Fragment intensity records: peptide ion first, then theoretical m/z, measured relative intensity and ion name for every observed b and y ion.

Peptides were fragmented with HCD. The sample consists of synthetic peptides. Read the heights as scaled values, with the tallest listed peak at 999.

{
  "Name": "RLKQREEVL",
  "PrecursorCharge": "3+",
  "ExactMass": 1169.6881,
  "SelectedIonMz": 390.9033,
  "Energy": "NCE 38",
  "mz": [132.102, 270.192, 341.727, 398.287, 406.248, 470.770, 526.346],
  "intensity": [360, 131, 197, 49, 360, 999, 49],
  "annotation": ["y(1)", "b(2)", "b(5) 2+", "b(3)", "b(6) 2+", "b(7) 2+", "b(4)"]
}

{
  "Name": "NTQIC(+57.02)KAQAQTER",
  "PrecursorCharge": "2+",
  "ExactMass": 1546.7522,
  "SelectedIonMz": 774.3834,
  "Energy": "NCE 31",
  "mz": [175.119, 216.098, 304.162, 344.156, 405.209, 457.241, 533.268, 546.267, 602.809, 604.305, 666.838, 717.362, 732.363, 803.401, 816.403, 931.496, 1091.526, 1204.610, 1332.669],
  "intensity": [150, 100, 50, 320, 100, 120, 150, 110, 140, 190, 230, 270, 350, 539, 70, 310, 999, 440, 110],
  "annotation": ["y(1)", "b(2)", "y(2)", "b(3)", "y(3)", "b(4)", "y(4)", "y(9) 2+", "y(10) 2+", "y(5)", "y(11) 2+", "y(12) 2+", "y(6)", "y(7)", "b(7)", "y(8)", "y(9)", "y(10)", "y(11)"]
}

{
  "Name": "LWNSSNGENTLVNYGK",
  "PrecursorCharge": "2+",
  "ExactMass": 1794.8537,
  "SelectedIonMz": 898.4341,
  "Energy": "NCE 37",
  "mz": [147.113, 204.134, 300.171, 367.198, 414.214, 481.241, 580.309, 693.393, 794.441, 908.484, 1094.548, 1208.591, 1295.623, 1496.698],
  "intensity": [160, 659, 689, 569, 150, 999, 509, 170, 160, 150, 130, 60, 60, 50],
  "annotation": ["y(1)", "y(2)", "b(2)", "y(3)", "b(3)", "y(4)", "y(5)", "y(6)", "y(7)", "y(8)", "y(10)", "y(11)", "y(12)", "y(14)"]
}

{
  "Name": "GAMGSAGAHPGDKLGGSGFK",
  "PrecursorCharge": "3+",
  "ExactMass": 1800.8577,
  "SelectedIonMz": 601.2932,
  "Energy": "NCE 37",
  "mz": [129.066, 147.113, 260.106, 294.181, 317.128, 351.203, 438.235, 495.256, 531.783, 552.278, 600.312, 664.341, 665.362, 699.860, 743.376, 771.887, 793.457, 837.407, 965.505, 1062.558, 1199.617],
  "intensity": [80, 200, 50, 80, 30, 60, 50, 80, 220, 290, 110, 110, 150, 100, 100, 480, 160, 90, 150, 999, 50],
  "annotation": ["b(2)", "y(1)", "b(3)", "y(2)", "b(4)", "y(3)", "y(4)", "y(5)", "y(11) 2+", "y(6)", "y(12) 2+", "y(14) 2+", "y(7)", "y(15) 2+", "y(16) 2+", "y(17) 2+", "y(8)", "y(18) 2+", "y(10)", "y(11)", "y(12)"]
}

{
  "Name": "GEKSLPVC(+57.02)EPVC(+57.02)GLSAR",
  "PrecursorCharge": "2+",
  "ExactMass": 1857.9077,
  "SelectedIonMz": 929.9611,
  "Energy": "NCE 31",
  "mz": [175.119, 187.071, 315.166, 333.188, 402.198, 503.294, 515.282, 663.324, 672.824, 711.404, 729.366, 836.929, 859.445, 988.488, 1000.477, 1148.519, 1247.587, 1344.640, 1457.724, 1544.756],
  "intensity": [30, 10, 100, 30, 170, 30, 340, 30, 80, 30, 40, 90, 270, 60, 20, 150, 50, 999, 60, 70],
  "annotation": ["y(1)", "b(2)", "b(3)", "y(3)", "b(4)", "y(5)", "b(5)", "y(6)", "y(12) 2+", "b(7)", "y(13) 2+", "y(15) 2+", "y(8)", "y(9)", "b(9)", "y(10)", "y(11)", "y(12)", "y(13)", "y(14)"]
}

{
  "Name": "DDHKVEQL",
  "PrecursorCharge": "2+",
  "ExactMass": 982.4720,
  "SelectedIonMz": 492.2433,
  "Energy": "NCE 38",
  "mz": [132.102, 231.061, 260.160, 298.145, 362.667, 368.120, 377.216, 389.203, 426.696, 434.730, 496.215, 595.283, 616.366, 724.326, 753.425, 852.385],
  "intensity": [579, 120, 80, 30, 150, 999, 90, 20, 90, 30, 589, 430, 100, 240, 30, 40],
  "annotation": ["y(1)", "b(2)", "y(2)", "b(5) 2+", "b(6) 2+", "b(3)", "y(6) 2+", "y(3)", "b(7) 2+", "y(7) 2+", "b(4)", "b(5)", "y(5)", "b(6)", "y(6)", "b(7)"]
}

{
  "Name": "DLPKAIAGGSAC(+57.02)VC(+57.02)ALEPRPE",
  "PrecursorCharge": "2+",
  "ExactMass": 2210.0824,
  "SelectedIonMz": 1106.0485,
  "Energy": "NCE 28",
  "mz": [229.118, 245.113, 326.171, 454.266, 498.267, 525.303, 627.310, 638.387, 709.424, 740.394, 766.446, 811.431, 823.467, 910.499, 943.467, 971.461, 981.536, 983.995, 991.993, 1032.522, 1048.535, 1070.530, 1230.561, 1240.635, 1301.598, 1388.630, 1445.651, 1502.673, 1573.710],
  "intensity": [30, 30, 40, 60, 719, 430, 160, 320, 150, 70, 30, 70, 30, 30, 30, 120, 20, 100, 999, 20, 200, 50, 80, 30, 60, 30, 40, 90, 60],
  "annotation": ["b(2)", "y(2)", "b(3)", "b(4)", "y(4)", "b(5)", "y(5)", "b(6)", "b(7)", "y(6)", "b(8)", "y(7)", "b(9)", "b(10)", "y(18) 2+", "y(8)", "b(11)", "b(19) 2+", "y(19) 2+", "b(20) 2+", "y(20) 2+", "y(9)", "y(10)", "b(13)", "y(11)", "y(12)", "y(13)", "y(14)", "y(15)"]
}

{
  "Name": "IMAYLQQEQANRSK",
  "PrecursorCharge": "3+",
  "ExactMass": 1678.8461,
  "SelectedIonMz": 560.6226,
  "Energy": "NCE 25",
  "mz": [245.132, 316.169, 544.776, 601.318, 682.849, 703.385, 718.368, 783.888, 832.427, 960.486],
  "intensity": [110, 30, 30, 90, 160, 10, 999, 340, 10, 10],
  "annotation": ["b(2)", "b(3)", "y(9) 2+", "y(10) 2+", "y(11) 2+", "y(6)", "y(12) 2+", "y(13) 2+", "y(7)", "y(8)"]
}

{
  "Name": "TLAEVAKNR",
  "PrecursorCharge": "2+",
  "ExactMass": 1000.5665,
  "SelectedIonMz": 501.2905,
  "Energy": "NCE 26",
  "mz": [175.119, 215.139, 286.176, 289.162, 294.185, 358.706, 394.225, 415.219, 417.257, 450.767, 488.294, 514.287, 587.362, 716.405, 787.442],
  "intensity": [40, 460, 150, 60, 40, 70, 769, 140, 100, 160, 350, 40, 340, 310, 999],
  "annotation": ["y(1)", "b(2)", "b(3)", "y(2)", "y(5) 2+", "y(6) 2+", "y(7) 2+", "b(4)", "y(3)", "y(8) 2+", "y(4)", "b(5)", "y(5)", "y(6)", "y(7)"]
}

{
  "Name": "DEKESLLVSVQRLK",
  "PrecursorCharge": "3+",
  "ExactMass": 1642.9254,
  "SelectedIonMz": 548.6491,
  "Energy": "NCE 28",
  "mz": [147.113, 245.077, 260.197, 272.682, 322.216, 351.669, 365.732, 373.172, 408.211, 415.266, 416.298, 457.745, 471.808, 501.261, 502.214, 544.357, 571.866, 589.246, 636.388, 643.425, 692.875, 700.435, 702.330, 730.457, 749.417, 764.956, 815.415, 829.525, 914.483, 942.609, 1001.515],
  "intensity": [150, 190, 50, 40, 110, 40, 529, 40, 110, 380, 80, 80, 130, 80, 80, 500, 240, 60, 529, 270, 60, 490, 410, 999, 60, 20, 450, 280, 60, 20, 20],
  "annotation": ["y(1)", "b(2)", "y(2)", "y(4) 2+", "y(5) 2+", "b(6) 2+", "y(6) 2+", "b(3)", "b(7) 2+", "y(7) 2+", "y(3)", "b(8) 2+", "y(8) 2+", "b(9) 2+", "b(4)", "y(4)", "y(10) 2+", "b(5)", "y(11) 2+", "y(5)", "b(12) 2+", "y(12) 2+", "b(6)", "y(6)", "b(13) 2+", "y(13) 2+", "b(7)", "y(7)", "b(8)", "y(8)", "b(9)"]
}